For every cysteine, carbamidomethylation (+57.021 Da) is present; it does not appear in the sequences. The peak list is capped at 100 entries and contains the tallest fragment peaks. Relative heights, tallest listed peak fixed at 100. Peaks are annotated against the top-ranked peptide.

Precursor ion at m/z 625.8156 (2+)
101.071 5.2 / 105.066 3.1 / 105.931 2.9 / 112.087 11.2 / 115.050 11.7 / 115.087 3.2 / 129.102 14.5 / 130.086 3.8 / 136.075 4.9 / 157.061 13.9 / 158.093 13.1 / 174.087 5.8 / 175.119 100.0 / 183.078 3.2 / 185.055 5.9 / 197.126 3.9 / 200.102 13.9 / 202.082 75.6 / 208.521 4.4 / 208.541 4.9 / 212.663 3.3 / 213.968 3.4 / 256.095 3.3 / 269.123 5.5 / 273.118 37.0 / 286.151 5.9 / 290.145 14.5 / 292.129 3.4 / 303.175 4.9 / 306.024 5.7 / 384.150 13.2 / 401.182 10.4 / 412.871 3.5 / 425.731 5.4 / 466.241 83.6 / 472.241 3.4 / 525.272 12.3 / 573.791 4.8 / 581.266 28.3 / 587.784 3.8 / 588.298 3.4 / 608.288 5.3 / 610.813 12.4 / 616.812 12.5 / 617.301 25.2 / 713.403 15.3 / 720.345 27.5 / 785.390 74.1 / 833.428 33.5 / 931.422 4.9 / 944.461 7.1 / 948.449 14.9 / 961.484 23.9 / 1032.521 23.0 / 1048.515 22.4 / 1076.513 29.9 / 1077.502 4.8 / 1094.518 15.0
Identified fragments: 175.119 y1 | 466.241 y3 | 202.082 b2 | 785.390 b7 | 273.118 b3 | 833.428 y6-NH3 | 1076.513 b9 | 581.266 y4 | 720.345 y5-NH3 | 617.301 precursor-NH3^2 | 961.484 y7-NH3 | 1032.521 y8-NH3 | 1048.515 a9 | 948.449 b8 | 200.102 AQ internal | 384.150 b4-NH3 | 158.093 y1-NH3 | 616.812 precursor-H2O^2 | 525.272 y8^2 | 112.087 immonium R-NH3 | 401.182 b4 | 185.055 b2-NH3 | 286.151 y2-NH3 | 174.087 a2 | 425.731 y6^2 | 101.071 immonium Q | 136.075 immonium Y | 931.422 b8-NH3 | 303.175 y2 | 573.791 y9-NH3^2 | 292.129 YQ internal | 256.095 b3-NH3
Peptide call: SNAQIRDYQR [0.99]
Precursor error: +0.2 ppm; Share of listed intensity explained: 81%; Neutral mass: 1249.617 Da; Order not fixed by the main ion series: S1-N2, I5-R6

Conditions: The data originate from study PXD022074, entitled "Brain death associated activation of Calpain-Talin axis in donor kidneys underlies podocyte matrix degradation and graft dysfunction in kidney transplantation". Sample from Homo sapiens. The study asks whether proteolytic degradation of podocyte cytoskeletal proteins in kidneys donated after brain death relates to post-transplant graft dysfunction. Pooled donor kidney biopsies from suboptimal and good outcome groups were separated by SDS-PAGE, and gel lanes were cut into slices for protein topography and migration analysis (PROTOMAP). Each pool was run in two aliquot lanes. Recorded for this sample: run type: fraction series; material: kidney cortex biopsy, pooled; fraction: gel slice 06. The proteins had been digested by trypsin. Note that the instrument was Q Exactive HF.